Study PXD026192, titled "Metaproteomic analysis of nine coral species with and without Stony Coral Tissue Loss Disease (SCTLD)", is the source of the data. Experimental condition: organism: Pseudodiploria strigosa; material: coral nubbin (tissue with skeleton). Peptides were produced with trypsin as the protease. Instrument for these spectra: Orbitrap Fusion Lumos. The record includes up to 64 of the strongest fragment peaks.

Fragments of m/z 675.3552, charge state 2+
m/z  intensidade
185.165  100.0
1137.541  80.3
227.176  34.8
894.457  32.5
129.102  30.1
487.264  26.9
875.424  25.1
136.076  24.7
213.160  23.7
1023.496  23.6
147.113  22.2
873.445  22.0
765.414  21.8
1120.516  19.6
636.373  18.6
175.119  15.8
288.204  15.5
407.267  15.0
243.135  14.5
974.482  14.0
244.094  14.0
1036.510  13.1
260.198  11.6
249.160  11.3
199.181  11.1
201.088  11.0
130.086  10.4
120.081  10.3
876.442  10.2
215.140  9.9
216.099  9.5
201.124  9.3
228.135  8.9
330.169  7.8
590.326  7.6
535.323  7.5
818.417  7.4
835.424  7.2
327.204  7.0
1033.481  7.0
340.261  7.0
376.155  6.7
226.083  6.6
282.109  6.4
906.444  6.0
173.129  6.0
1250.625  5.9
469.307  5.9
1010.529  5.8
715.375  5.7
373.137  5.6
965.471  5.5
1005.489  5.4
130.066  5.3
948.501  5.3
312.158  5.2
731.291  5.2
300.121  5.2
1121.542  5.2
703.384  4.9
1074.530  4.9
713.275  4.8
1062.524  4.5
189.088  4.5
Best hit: VINEEETQFLK [very strong]
PTMs: none; Elemental formula: C60H96N14O21; Intensity explained: 55%; Cleavages seen: 10 of 10; Observed mass: 1348.696 Da
Assignments:
120.081 imm(F)
129.102 y1-18
130.086 y1-17
147.113 y1
185.165 a2
213.160 b2
216.099 internal-NE-28
226.083 internal-NE-18
228.135 internal-IN
244.094 internal-NE
260.198 y2
327.204 b3
373.137 internal-NEE
407.267 y3
535.323 y4
636.373 y5
765.414 y6
876.442 y7-18
894.457 y7
1005.489 y8-18
1023.496 y8
1120.516 y9-17
1137.541 y9
1250.625 y10